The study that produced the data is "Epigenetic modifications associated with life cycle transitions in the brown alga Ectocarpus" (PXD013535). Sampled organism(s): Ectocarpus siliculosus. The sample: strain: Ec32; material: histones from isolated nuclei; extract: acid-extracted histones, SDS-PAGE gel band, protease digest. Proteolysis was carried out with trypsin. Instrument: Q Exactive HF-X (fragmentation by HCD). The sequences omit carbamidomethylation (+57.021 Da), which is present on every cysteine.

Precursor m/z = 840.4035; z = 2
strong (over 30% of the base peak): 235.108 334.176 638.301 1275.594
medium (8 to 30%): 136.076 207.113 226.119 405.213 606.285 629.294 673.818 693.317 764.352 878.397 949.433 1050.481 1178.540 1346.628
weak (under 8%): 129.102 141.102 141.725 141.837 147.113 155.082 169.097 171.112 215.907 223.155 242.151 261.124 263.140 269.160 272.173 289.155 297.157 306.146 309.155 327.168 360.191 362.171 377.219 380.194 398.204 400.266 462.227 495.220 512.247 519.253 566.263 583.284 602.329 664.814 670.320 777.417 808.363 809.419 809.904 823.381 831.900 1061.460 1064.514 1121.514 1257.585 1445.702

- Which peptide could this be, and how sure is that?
  1) AYVAPGATANASSGGGGGSK (prob. 99%)

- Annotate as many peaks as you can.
    129.10 y1-H2O
  136.08 Y immonium
  141.10 internal AP-CO
  147.11 y1
  155.08 internal PG
  169.10 internal AP
  171.11 internal VA
  207.11 a2
  226.12 internal APG
  235.11 b2
  263.14 internal YV
  297.16 internal APGA
  327.17 internal PGAT
  334.18 b3
  377.22 a4
  398.20 internal PGATA
  405.21 b4
  462.23 y6
  512.25 internal PGATAN
  519.25 y7
  606.29 y8
  629.29 y16-H2O 2+
  638.30 y16 2+
  664.81 y17-H2O 2+
  673.82 y17 2+
  693.32 y9
  764.35 y10
  878.40 y11
  949.43 y12
  1050.48 y13
  1121.51 y14
  1178.54 y15
  1257.59 b15-H2O
  1275.59 b15
  1346.63 y17
  1445.70 y18